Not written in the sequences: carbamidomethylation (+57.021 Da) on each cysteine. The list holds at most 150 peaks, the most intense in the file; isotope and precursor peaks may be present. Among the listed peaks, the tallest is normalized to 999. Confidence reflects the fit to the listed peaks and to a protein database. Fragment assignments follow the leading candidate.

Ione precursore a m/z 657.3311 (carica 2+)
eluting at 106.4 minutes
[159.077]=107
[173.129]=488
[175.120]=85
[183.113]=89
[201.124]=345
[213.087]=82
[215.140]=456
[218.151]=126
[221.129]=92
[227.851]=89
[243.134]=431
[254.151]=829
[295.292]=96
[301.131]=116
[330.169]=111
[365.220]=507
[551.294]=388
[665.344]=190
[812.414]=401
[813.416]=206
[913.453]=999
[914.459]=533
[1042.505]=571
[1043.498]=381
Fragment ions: y(2) +AK at 218.15; y(3) +F at 365.22; y(4) +W at 551.29; y(5) +N at 665.34; y(6) +F at 812.41; y(7) +T at 913.45; y(8) +E at 1042.51; b(2) +AS at 159.08; y(2)-NH3 at 201.12; b(3)-H2O at 254.15; internal LE-CO at 215.14; internal LE at 243.13; internal NW at 301.13; internal SLE at 330.17; y(6)+i at 813.42; y(7)+i at 914.46
Peptide: ASLETFNWFAK, 99%
Mods: none
Precursor mass error: +1.9 ppm
Explained intensity: 82%
Source protein: Uncharacterized protein (THAPSDRAFT_4700, B8C018)
Residues: 214-224
Stretches of unproven order: A1-S2, A10-K11

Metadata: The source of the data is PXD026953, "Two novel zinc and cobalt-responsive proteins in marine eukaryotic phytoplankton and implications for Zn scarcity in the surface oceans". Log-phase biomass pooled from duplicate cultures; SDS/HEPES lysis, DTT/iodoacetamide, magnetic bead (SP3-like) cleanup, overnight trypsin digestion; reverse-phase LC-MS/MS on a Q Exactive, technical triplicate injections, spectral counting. Conditions of this sample: organism: Thalassiosira pseudonana; strain: CCMP1335; material: whole cells; treatment: cobalt added (no zinc); time: log phase; medium: EDTA-buffered trace metal seawater medium. Protease: trypsin. Acquired on Q Exactive.